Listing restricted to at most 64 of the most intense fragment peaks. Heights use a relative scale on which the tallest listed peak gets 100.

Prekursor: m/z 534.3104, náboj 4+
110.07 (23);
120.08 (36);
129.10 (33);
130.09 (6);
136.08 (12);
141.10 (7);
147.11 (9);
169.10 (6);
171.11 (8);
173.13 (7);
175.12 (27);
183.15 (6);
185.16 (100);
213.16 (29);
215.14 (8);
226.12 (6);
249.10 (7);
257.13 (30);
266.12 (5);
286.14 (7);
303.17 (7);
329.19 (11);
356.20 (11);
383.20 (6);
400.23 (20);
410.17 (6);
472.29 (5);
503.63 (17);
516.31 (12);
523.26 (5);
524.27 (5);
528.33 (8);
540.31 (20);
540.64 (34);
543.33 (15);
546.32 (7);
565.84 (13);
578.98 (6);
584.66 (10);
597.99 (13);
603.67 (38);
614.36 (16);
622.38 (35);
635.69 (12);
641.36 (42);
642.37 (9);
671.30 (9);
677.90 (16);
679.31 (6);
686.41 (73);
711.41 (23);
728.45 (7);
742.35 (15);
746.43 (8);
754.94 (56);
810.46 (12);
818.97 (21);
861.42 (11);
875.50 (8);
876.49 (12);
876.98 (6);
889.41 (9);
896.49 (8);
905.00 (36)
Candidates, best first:
1. LVLGDQHQLVRFSIKPQR 0.99
Molecular formula: C96H160N30O25; Calculated monoisotopic mass: 2133.2171 Da; Precursor error: -2.2 ppm; Bond coverage: 14 of 17; Order not fixed by the main ion series: L1-V2, S13-I14, P16-Q17
Assigned peaks: 110.07: immonium H, 120.08: immonium F, 171.11: LG internal, 175.12: y1, 185.16: a2, 213.16: b2, 226.12: PQ internal, 266.12: QH internal, 286.14: LGD internal, 383.20: y3-NH3, 400.23: y3, 503.63: y12^3, 516.31: y8^2, 528.33: y4, 546.32: y13^3, 565.84: y9^2, 584.66: y14^3, 603.67: y15^3, 622.38: y10^2, 641.36: y16^3, 677.90: y11-NH3^2, 686.41: y11^2, 711.41: y6-NH3, 728.45: y6, 746.43: y12-NH3^2, 754.94: y12^2, 810.46: y13-NH3^2, 818.97: y13^2, 875.50: y7, 876.49: y14^2, 896.49: y15-NH3^2, 905.00: y15^2

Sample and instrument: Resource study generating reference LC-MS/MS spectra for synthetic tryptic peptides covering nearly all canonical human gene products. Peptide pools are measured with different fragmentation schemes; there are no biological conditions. Recorded for this sample: run type: standard. Spectra were acquired by HCD fragmentation. The sample consists of synthetic peptides.